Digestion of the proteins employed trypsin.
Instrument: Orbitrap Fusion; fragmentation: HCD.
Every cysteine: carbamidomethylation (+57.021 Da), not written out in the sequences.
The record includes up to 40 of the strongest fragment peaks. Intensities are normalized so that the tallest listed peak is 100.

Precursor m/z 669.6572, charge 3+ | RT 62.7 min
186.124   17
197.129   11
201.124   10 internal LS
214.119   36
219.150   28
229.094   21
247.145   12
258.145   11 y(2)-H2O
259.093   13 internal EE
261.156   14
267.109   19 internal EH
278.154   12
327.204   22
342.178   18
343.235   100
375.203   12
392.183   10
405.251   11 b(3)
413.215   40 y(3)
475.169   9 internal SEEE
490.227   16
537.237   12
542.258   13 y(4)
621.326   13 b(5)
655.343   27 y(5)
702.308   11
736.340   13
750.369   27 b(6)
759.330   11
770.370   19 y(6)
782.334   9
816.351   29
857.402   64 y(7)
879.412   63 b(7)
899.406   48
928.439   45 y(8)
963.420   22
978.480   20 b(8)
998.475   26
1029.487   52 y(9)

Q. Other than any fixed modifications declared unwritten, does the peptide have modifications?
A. No reportable modification.

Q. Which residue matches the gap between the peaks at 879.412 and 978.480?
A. Delta = 99.068; match: valine (V) (residue mass 99.068).

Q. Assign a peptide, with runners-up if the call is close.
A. KYLSEEEVTASDLEHEK 99%

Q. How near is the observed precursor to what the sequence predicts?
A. The error is +0.9 ppm relative to the theoretical m/z of 669.6566.

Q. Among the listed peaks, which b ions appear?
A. b3, b5, b6, b7 and b8.

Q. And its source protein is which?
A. Elongation factor Ts (tsf, Q8R600), residues 195 to 211.

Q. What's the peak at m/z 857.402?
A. The ion y(7) accounts for m/z 857.402: the last 7 residues (SDLEHEK), charge 1+.